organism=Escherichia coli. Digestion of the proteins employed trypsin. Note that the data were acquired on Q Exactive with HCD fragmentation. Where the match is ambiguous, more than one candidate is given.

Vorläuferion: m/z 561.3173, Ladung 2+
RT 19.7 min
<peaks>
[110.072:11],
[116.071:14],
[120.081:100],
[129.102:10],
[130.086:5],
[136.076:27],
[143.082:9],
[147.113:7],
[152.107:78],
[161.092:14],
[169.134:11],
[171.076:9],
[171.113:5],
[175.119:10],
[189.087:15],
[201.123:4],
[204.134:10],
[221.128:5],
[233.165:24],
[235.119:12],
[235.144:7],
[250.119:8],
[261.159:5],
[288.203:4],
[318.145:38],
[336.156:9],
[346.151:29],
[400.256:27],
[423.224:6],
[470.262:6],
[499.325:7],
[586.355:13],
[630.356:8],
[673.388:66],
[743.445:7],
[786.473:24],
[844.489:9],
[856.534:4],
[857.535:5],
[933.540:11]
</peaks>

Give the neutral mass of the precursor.
Mass (neutral) 1120.620 Da, computed as (m/z − 1.00728) × 2.

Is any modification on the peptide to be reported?
Yes, it is modified: crotonylation on K8.

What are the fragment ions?
147.113	y1 +K
204.134	y2 +G
400.256	y3 +K[Crotonyl]
499.325	y4 +V
586.355	y5 +S
673.388	y6 +S
786.473	y7 +I
933.540	y8 +F
189.087	b2 +ST
336.156	b3 +F
129.102	y1-H2O
130.086	y1-NH3
171.076	b2-H2O
318.145	b3-H2O
161.092	a2
201.123	int(IS)
233.165	int(FI-CO)
261.159	int(FI)
470.262	int(SSVK[Crotonyl])
120.081	Imm-F

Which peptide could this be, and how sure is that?
STFISSVK[Crotonyl]GK
Est. probability: 0.90
Alternative assignments: none in contention

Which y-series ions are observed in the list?
y1, y2, y3, y4, y5, y6, y7 and y8.